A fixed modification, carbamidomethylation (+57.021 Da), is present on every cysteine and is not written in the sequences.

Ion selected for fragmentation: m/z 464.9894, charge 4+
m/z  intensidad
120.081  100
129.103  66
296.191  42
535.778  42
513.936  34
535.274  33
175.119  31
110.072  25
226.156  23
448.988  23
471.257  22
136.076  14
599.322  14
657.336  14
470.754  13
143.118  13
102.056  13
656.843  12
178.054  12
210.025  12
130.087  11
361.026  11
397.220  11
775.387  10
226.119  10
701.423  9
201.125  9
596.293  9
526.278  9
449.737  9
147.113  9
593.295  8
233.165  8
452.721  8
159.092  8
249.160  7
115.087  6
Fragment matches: 175.119 = y(1) +R | 296.191 = y(4)(2+) +IFR | 397.220 = y(6)(2+) +SD | 470.754 = y(7)(2+) +F | 535.274 = y(8)(2+) +E | 599.322 = y(9)(2+) +K | 656.843 = y(10)(2+) +D | 513.936 = y(13)(3+) +GGL | 448.988 = parent-CH4SO(4+) | 102.056 = imm E | 120.081 = imm F | 535.778 = y(8)(2+) iso1
Top candidate: M[Oxidation]GIGGLDKEFSDIFRR
Match confidence: 0.99
Calculated monoisotopic mass: 1855.9251 Da
Explained intensity: 52%
Bonds covered: 8 of 15
Observed mass: 1855.928 Da

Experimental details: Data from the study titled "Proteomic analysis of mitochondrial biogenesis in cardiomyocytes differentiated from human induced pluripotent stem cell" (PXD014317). Organisms in this study: Homo sapiens and Mus musculus. Sample conditions: material: iPSC-derived cardiomyocytes; time: day 39 of differentiation; extract: mitochondria-enriched protein extract. Digestion of the proteins employed trypsin. The mass spectrometer used for acquisition was Q Exactive.